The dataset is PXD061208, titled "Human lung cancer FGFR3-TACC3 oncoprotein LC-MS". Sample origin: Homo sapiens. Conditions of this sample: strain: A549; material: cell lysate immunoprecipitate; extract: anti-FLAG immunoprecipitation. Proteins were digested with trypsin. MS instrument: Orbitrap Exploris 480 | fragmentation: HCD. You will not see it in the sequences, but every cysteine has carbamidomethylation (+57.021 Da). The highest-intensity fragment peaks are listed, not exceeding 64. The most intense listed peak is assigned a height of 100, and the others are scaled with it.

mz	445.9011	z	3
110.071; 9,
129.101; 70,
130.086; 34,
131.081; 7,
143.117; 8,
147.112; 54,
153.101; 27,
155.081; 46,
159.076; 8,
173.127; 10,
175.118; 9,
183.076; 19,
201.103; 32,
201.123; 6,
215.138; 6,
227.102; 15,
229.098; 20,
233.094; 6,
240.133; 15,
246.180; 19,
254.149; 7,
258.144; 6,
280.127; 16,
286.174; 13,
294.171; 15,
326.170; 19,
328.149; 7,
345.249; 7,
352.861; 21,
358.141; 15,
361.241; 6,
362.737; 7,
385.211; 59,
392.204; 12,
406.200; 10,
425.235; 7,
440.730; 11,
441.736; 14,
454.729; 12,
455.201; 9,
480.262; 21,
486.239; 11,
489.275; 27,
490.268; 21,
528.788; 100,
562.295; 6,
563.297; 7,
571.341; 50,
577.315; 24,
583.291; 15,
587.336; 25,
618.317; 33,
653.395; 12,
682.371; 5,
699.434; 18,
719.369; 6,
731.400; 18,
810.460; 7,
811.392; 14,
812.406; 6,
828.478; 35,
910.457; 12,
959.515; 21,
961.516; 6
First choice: (pyro)-EAPPMEKPEVVK
Assignment confidence: 0.75
Alternatives: anything else, probability 0.25
Fragment assignments:
y1-H2O: 129.101
y1-NH3: 130.086
y1: 147.112
a2: 155.081
y3++: 173.127
b2: 183.076
int PM-CO: 201.103
int PE: 227.102
int PM: 229.098
int EK-H2O: 240.133
y2: 246.180
int EK: 258.144
b3: 280.127
y5++: 286.174
int PEV: 326.170
y3: 345.249
y9+++: 352.861
int PME: 358.141
y10+++: 385.211
int PEVV: 425.235
y8++: 480.262
y9++: 528.788
y5: 571.341
y10++: 577.315
int PPMEK: 583.291
y6: 699.434
y7-H2O: 810.460
y7: 828.478
y8: 959.515